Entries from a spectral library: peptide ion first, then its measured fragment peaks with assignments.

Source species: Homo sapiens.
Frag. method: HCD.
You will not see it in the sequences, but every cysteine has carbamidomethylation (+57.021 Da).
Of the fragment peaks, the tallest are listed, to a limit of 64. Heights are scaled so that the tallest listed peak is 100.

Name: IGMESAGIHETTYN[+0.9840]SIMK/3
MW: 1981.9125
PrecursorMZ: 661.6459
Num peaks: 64
104.053 35 immonium M
110.072 14 immonium H
120.081 11
129.102 17 y1-H2O+
130.086 9 y1-NH3+
136.076 20 immonium Y
137.116 31
143.118 14 a2+
147.113 22 y1+
155.127 8
159.092 8
161.074 7 internal GM-CO
171.113 31 b2+
189.069 8 internal GM
201.123 10 internal SI
203.104 5 internal TT
215.139 5
216.098 10 internal SAG
217.106 6
233.095 10 internal ME-CO
234.133 10
244.093 14
252.144 7
257.132 7
261.090 10 internal ME
278.154 32 y2+
302.154 5 b3+
318.112 5 internal GME
325.233 7
357.176 5
391.238 7 y3+
417.175 6
478.271 28 y4+
496.249 6
527.779 5
536.786 24
547.808 8
593.296 21 y5+
595.285 8
612.781 18 y10++
674.363 12
697.835 11 y12++
716.368 8
733.355 12 y13++
756.358 11 y6+
776.869 45 y14++
783.345 7
821.431 23
829.462 7
832.384 15 y15-H2O++
839.445 8
841.391 36 y15++
857.407 9 y7+
906.911 28 y16++
912.393 8
926.417 14 y17-H2O++
935.422 100 y17++
958.470 24
968.480 13
1081.565 13
1087.496 19 y9+
1224.559 28 y10+
1392.568 8
1394.633 6
Assignment confidence: near certain

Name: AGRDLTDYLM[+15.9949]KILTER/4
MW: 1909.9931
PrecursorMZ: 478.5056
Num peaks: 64
100.076 12
101.072 7 a2+
110.072 8
118.087 15
119.049 9
120.081 67
129.102 58
136.076 100 immonium Y
140.143 27
157.170 8
158.092 8 y1-NH3+
175.119 45 y1+
180.102 23
197.129 10 internal LT-H2O
200.601 9 b4++
207.112 8
212.140 16
215.139 21 internal LT
231.171 10
243.146 47
249.161 15
251.102 32 internal DY-CO
261.126 9 internal LM[+15.9949]
276.136 17 internal M[+15.9949]K
279.098 18 internal DY
284.664 11
293.668 16
298.662 7 b6-H2O++
299.061 8
304.161 9 y2+
328.208 8
329.155 11 internal GRD
346.185 8
355.069 9
392.184 7 internal DYL
400.193 48 b4+
405.208 43 y3+
414.247 11
421.758 12 y7-CH4SO++
432.357 12
444.249 16
453.757 19 y7++
459.268 15
460.355 15
461.348 22
462.260 36
485.285 18 a5+
510.301 17 y8++
513.276 31 b5+
518.293 83 y4+
525.276 7
559.831 13 y9-CH4SO++
569.804 8
591.834 8 y9++
596.310 9 b6-H2O+
614.327 11 b6+
617.347 10
631.376 64 y5+
658.312 9
729.352 50 b7+
759.472 45 y6+
842.508 35 y7-CH4SO+
892.418 9 b8+
906.509 10 y7+
Assignment confidence: near certain

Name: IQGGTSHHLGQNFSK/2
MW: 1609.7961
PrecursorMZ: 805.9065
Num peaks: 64
129.103 6 y1-H2O+
131.118 14
136.062 97
147.113 11 y1+
152.057 40
193.050 9
223.156 14
225.124 9 b2-NH3+
232.083 13
234.145 16 y2+
242.150 21 b2+
250.094 14
251.151 15
299.171 4 b3+
309.038 20
330.060 13
346.056 5
348.070 98
370.198 5
381.214 10 y3+
428.038 11
444.092 24
462.102 77
478.096 16
495.259 5 y4+
524.057 21
542.069 86
613.152 20
615.806 13 b12++
638.088 15
653.335 5
656.100 100
656.822 5 y12++
663.320 5 b7-H2O+
675.342 10
676.306 12
680.337 46 y6+
680.854 5
685.332 36 y13++
689.336 5 b13++
689.838 5 b13++ isotope
690.341 10
732.849 10 b14++
740.359 9 y14-H2O++
740.856 28 y14-NH3++
749.365 10 y14++
756.376 31
788.397 16
793.419 28 y7+
796.894 20 precursor-H2O++
797.398 28 precursor-NH3++
818.391 13 b8+
913.456 5 b9-H2O+
930.476 27 y8+
932.467 5
1067.533 5 y9+
1109.550 14
1116.554 9 b11+
1154.579 11 y10+
1222.645 5
1230.609 5 b12+
1351.633 11 y13-H2O+
1359.696 17
1369.651 38 y13+
Assignment confidence: near certain

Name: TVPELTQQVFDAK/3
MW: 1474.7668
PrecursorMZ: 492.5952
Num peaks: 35
102.222 2
120.081 13 immonium F
128.107 5
129.102 17 y1-H2O+
144.190 2
147.113 9 y1+
173.129 100 a2+
199.108 20 internal PE-CO
200.139 3 y2-H2O+
201.123 22 b2+
212.102 3
215.138 3 internal LT
218.150 29 y2+
227.103 33 internal PE
241.128 3
258.353 2
275.170 3
333.176 14 y3+
340.187 12 internal PEL
362.171 3 internal VFD
408.269 3
423.222 11
441.235 5 internal PELT
458.259 3
480.244 26 y4+
569.284 3
579.310 13 y5+
697.352 4 internal PELTQQ
707.370 6 y6+
835.429 3 y7+
887.552 3
891.273 3
936.481 8 y8+
1049.561 12 y9+
1178.602 4 y10+
Assignment confidence: near certain

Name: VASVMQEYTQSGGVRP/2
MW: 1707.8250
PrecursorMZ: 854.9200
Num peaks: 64
101.071 27 immonium Q
102.055 12 immonium E
104.053 16 immonium M
110.071 24
115.086 12
120.081 34
126.055 8
129.065 9
129.102 100
130.065 11
130.086 13
136.075 88 immonium Y
138.054 9
141.102 12
143.118 25 a2+
147.112 10
155.081 11
158.091 12
159.076 12 internal AS
159.112 22 internal SV-CO
169.096 10 internal SV-H2O
171.112 43 b2+
175.118 50
181.096 10
186.123 9
187.071 9
187.107 15 internal SV
199.107 8
201.123 8
207.112 10
212.102 8
226.117 14
228.134 10
235.106 15
240.133 91 b3-H2O+
249.158 10
258.109 11 internal QE
258.144 50 b3+
260.105 19 internal MQ
272.171 28 y2+
277.117 24
292.128 39
294.144 11
311.207 15
321.155 14
329.217 11
337.150 8
339.202 26 b4-H2O+
389.142 9
405.173 33
434.238 8
485.283 17 y5+
518.258 15
566.326 8
572.315 33 y6+
683.342 8 y7-NH3+
700.371 20 y7+
801.419 45 y8+
964.483 57 y9+
1075.509 8 y10-H2O+
1093.524 48 y10+
1204.559 14 y11-NH3+
1221.580 43 y11+
1352.625 34 y12+
Assignment confidence: near certain